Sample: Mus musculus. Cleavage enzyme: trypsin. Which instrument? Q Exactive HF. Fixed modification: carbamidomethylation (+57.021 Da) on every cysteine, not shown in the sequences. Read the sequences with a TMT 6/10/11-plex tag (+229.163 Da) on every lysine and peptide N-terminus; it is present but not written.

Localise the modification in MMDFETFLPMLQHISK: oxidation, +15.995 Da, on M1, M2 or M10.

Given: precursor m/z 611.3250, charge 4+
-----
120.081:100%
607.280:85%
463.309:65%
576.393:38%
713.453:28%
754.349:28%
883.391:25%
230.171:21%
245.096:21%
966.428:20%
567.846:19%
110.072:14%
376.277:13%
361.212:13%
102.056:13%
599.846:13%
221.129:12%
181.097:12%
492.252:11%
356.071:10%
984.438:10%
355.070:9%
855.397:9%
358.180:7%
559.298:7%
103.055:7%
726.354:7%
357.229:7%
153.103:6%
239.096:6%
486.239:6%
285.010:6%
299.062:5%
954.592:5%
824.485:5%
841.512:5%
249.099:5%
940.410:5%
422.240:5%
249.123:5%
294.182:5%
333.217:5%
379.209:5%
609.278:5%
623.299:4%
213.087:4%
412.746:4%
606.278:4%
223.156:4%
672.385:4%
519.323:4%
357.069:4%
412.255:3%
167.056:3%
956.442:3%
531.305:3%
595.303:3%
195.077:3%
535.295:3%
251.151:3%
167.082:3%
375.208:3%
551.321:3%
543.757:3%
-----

Modification site M10, peptide MMDFETFLPM[+15.9949]LQHISK. Looking at b3 at 607.280, b4 at 754.349 and b5 at 883.391, the match is with M10, not with M2. The modification must be on M10, not on M1, to fit b3 at 607.280, b4 at 754.349 and b5 at 883.391.

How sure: firm, 99%
Marked peaks: 376.277 y1; 463.309 y2; 576.393 y3; 713.453 y4; 357.229 y4^2; 841.512 y5; 954.592 y6; 551.321 y7^2; 599.846 y8^2; 361.212 b1; 492.252 b2; 607.280 b3; 754.349 b4; 883.391 b5; 984.438 b6; 223.156 y2-H2O^2; 824.485 y5-NH3; 412.255 y5-H2O^2; 412.746 y5-NH3^2; 519.323 y7-CH4SO^2; 567.846 y8-CH4SO^2; 966.428 b6-H2O; 333.217 a1; 726.354 a4; 855.397 a5; 956.442 a6; 221.129 int(TF-CO); 245.096 int(PM[+15.9949]); 249.123 int(TF); 251.151 int(HI); 358.180 int(LPM[+15.9949]); 379.209 int(LQH); 486.239 int(PM[+15.9949]LQ); 623.299 int(PM[+15.9949]LQH); 102.056 imm. E; 110.072 imm. H; 120.081 imm. F; 230.171 cleaved tag